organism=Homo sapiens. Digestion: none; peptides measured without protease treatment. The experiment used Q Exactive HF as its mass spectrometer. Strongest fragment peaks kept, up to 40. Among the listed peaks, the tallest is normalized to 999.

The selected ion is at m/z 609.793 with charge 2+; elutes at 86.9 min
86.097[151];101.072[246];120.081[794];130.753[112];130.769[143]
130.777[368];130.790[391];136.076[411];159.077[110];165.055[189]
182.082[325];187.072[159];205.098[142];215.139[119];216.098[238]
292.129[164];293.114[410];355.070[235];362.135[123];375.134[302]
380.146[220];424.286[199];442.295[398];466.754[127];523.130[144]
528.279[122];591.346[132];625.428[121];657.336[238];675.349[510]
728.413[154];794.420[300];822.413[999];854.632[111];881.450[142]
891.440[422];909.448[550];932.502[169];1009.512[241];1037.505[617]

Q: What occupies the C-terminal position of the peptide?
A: Tyrosine, symbol Y.

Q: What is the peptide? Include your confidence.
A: ELREFFSQY
Chance of being right: 99%

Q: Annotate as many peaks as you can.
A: imm. L/I (86.097) | imm. Q (101.072) | imm. F (120.081) | imm. Y (136.076) | y1 (182.082) | a2 (215.139) | SQ internal (216.098) | y2-H2O (292.129) | y2-NH3 (293.114) | y3-NH3 (380.146) | b4 (528.279) | b5-H2O (657.336) | b5 (675.349) | a6 (794.420) | b6 (822.413) | a7 (881.450) | b7-H2O (891.440) | b7 (909.448) | a8 (1009.512) | b8 (1037.505)

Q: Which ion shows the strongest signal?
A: m/z 822.413 is identified as b6, representing the first 6 residues (ELREFF), charge 1+.